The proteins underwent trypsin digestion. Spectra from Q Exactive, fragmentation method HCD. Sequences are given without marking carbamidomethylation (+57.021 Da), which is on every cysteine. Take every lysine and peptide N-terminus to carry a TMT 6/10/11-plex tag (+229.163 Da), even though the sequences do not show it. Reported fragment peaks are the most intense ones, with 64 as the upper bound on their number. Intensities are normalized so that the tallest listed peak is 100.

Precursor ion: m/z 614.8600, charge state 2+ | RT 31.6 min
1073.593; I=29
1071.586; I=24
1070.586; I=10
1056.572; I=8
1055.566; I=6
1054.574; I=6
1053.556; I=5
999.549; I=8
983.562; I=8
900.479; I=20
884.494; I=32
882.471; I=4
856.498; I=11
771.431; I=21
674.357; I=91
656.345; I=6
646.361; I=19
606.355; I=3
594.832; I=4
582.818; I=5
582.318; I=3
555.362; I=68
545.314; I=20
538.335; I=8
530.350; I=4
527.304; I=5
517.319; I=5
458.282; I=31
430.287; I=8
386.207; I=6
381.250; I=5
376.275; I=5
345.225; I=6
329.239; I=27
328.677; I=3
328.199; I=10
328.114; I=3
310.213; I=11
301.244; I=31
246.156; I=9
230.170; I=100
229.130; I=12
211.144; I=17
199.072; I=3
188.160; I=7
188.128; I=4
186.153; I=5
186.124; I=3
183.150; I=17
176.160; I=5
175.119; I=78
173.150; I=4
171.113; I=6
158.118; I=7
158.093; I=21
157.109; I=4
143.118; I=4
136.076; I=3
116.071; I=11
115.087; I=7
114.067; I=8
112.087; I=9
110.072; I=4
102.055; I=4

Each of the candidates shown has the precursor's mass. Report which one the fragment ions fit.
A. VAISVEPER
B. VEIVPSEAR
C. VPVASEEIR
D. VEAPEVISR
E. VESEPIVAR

VESEPIVAR, listed as E. Ion matches (b and y): 3 for A, 7 for B, 3 for C, 5 for D and 12 for E.

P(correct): 0.99
Peak identities:
| m/z | ion |
|---|---|
| 102.055 | E immonium |
| 112.087 | R-NH3 immonium |
| 143.118 | int. VA-CO |
| 157.109 | y1-H2O+ |
| 158.093 | y1-NH3+ |
| 171.113 | int. VA |
| 175.119 | y1+ |
| 183.150 | int. PI-CO |
| 211.144 | int. PI |
| 229.130 | y2-NH3+ |
| 230.170 | intact tag |
| 246.156 | y2+ |
| 301.244 | a1+ |
| 310.213 | int. PIV |
| 328.199 | y3-NH3+ |
| 329.239 | b1+ |
| 345.225 | y3+ |
| 381.250 | int. PIVA |
| 430.287 | a2+ |
| 458.282 | b2+ |
| 517.319 | a3+ |
| 527.304 | b3-H2O+ |
| 538.335 | y5-NH3+ |
| 545.314 | b3+ |
| 555.362 | y5+ |
| 646.361 | a4+ |
| 656.345 | b4-H2O+ |
| 674.357 | b4+ |
| 771.431 | y7+ |
| 856.498 | a6+ |
| 882.471 | y8-H2O+ |
| 884.494 | b6+ |
| 900.479 | y8+ |
| 983.562 | b7+ |